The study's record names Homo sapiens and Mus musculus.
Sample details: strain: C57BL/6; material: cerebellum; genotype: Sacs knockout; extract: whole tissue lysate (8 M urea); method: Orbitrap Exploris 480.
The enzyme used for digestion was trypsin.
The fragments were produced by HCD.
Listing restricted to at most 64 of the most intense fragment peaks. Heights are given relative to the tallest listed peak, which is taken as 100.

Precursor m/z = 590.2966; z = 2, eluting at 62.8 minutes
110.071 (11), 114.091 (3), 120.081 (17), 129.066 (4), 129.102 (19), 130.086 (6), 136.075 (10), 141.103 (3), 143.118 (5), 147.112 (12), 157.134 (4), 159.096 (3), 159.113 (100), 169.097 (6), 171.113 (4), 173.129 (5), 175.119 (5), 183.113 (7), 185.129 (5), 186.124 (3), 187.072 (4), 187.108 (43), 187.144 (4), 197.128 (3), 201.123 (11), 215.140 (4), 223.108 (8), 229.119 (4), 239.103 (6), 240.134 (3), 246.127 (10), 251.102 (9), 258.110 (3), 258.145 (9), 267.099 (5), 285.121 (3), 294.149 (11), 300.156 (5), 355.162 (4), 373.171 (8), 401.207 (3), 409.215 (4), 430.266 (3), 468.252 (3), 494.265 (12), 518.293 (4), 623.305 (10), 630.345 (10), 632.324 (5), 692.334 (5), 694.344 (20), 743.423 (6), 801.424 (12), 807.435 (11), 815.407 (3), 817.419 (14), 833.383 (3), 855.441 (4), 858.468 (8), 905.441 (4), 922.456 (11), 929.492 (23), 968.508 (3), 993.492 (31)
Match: SVADLAESIM[Oxidation]K (0.99)
Calculated monoisotopic mass: 1178.5853 Da; Share of listed intensity explained: 69%; Neutral mass: 1178.579 Da; Termini: one end was not made by the enzyme
Marked peaks: 129.10 -> y1-H2O; 130.09 -> y1-NH3; 143.12 -> int(VA-CO); 147.11 -> y1; 157.13 -> int(LA-CO); 159.11 -> a2; 169.10 -> b2-H2O; 171.11 -> int(VA); 173.13 -> int(SI-CO); 183.11 -> int(SI-H2O); 185.13 -> int(LA); 187.07 -> int(AD); 187.11 -> b2; 201.12 -> int(SI); 229.12 -> int(DL); 240.13 -> b3-H2O; 258.15 -> b3; 294.15 -> y2; 300.16 -> int(ADL); 355.16 -> b4-H2O; 373.17 -> b4; 430.27 -> y4-CH4SO; 468.25 -> b5-H2O; 494.27 -> y4; 623.31 -> y5; 630.35 -> y6-CH4SO; 694.34 -> y6; 807.44 -> y7; 905.44 -> y8-NH3; 922.46 -> y8; 929.49 -> y9-CH4SO; 993.49 -> y9